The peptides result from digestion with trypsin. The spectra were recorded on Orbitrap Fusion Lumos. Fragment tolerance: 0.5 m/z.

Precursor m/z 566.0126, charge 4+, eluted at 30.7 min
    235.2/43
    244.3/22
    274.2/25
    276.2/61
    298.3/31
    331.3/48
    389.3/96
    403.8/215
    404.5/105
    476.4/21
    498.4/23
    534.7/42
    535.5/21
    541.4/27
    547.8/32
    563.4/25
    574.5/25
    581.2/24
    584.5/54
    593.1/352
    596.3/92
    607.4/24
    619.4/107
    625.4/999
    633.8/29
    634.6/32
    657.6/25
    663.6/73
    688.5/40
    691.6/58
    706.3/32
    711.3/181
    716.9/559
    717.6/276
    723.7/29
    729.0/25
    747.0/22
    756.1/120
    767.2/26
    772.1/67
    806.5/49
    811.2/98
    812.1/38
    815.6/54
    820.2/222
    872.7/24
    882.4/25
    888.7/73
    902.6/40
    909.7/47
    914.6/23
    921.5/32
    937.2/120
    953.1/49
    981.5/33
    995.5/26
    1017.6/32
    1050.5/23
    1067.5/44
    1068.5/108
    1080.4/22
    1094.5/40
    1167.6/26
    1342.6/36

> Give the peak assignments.
- y2+ +PK, 244.3
- y3+ +S, 331.3
- y7+, 806.5
- y7++, 403.8
- y8+ +D, 921.5
- y9+ +F, 1068.5
- y10+ +V, 1167.6
- y10++, 584.5
- y11++ +V, 633.8
- y12++ +D, 691.6
- y13++ +E, 756.1
- y14++ +Q, 820.2
- y15++ +H, 888.7
- y15+++, 593.1
- y16++ +P, 937.2
- y16+++, 625.4
- y18+++ +C[+57.0215]D, 716.9
- b2+ +IC[+57.0215], 274.2
- b3+ +D, 389.3
- b8+, 995.5
- b9+ +V, 1094.5
- b9++, 547.8
- y14-H2O++, 811.2
- y16-H2O+++ or y16-NH3+++, 619.4

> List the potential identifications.
IC[+57.0215]DPHQEDVVFDFRGDSPK - 0.99

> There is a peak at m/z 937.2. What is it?
m/z 937.2 represents y16++, namely the last 16 residues (PHQEDVVFDFRGDSPK), charge 2+.

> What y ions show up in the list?
y2, y3, y7, y8, y9, y10, y11, y12, y13, y14, y15, y16 and y18.